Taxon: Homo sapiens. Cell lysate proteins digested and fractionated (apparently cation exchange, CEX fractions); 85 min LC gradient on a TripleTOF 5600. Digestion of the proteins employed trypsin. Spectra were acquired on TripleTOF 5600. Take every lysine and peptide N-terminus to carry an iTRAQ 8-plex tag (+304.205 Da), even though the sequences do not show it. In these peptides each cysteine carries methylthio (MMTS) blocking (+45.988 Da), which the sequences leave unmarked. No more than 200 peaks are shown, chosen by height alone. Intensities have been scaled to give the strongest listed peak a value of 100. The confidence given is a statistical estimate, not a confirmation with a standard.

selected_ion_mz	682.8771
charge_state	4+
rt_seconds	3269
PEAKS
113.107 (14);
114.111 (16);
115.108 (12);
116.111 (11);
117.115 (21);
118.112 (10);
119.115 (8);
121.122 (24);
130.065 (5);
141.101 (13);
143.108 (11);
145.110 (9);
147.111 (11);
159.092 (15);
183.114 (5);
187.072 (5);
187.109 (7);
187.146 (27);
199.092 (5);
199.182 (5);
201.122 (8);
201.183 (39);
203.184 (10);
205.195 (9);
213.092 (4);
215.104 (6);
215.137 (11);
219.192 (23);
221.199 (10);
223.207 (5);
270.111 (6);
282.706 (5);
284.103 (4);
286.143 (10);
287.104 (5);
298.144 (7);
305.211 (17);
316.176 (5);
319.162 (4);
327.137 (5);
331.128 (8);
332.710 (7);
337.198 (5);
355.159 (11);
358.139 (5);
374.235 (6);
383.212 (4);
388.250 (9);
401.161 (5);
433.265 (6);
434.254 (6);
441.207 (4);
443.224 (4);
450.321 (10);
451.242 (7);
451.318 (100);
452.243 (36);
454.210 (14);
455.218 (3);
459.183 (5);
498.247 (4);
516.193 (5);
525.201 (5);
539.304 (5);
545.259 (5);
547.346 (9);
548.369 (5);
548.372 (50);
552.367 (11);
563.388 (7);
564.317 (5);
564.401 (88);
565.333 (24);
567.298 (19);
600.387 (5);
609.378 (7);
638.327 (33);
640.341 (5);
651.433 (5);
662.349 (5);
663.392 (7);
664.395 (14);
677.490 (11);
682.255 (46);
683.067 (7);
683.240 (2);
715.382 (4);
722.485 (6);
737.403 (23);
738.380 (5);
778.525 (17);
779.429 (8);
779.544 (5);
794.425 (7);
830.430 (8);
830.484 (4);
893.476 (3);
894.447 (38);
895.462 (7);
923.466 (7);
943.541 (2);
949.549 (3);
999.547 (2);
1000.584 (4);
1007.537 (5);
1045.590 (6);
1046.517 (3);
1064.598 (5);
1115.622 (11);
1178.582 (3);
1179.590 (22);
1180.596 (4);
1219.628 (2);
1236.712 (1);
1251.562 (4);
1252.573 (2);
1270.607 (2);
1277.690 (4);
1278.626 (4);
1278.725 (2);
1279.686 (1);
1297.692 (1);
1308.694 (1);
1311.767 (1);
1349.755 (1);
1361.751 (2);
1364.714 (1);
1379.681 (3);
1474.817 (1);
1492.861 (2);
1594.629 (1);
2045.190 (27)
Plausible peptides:
- M[Oxidation]LVDDIGDVTITNDGATILK - confident
Modifications: oxidation on M1
Formula: C104[13C]14H202N28[15N]2O40S
Intensity explained: 38%
Bonds covered: 13 of 19
Source protein: T-complex protein 1 subunit alpha (TCP1, P17987)
Position in protein: 44-63
Annotation: y1 = 451.318 | y2 = 564.401 | y2++ = 282.706 | y3 = 677.490 | y4 = 778.525 | y9 = 1236.712 | b1 = 452.243 | b2 = 565.333 | b3 = 664.395 | b4 = 779.429 | b5 = 894.447 | b6 = 1007.537 | b8 = 1179.590 | b10 = 1379.681 | b6-CH4SO = 943.541 | intact tag = 305.211 | reporter ion = 113.107 | reporter ion = 114.111 | reporter ion = 115.108 | reporter ion = 116.111 | reporter ion = 117.115 | reporter ion = 118.112 | reporter ion = 119.115 | reporter ion = 121.122 | b8 M+1 = 1180.596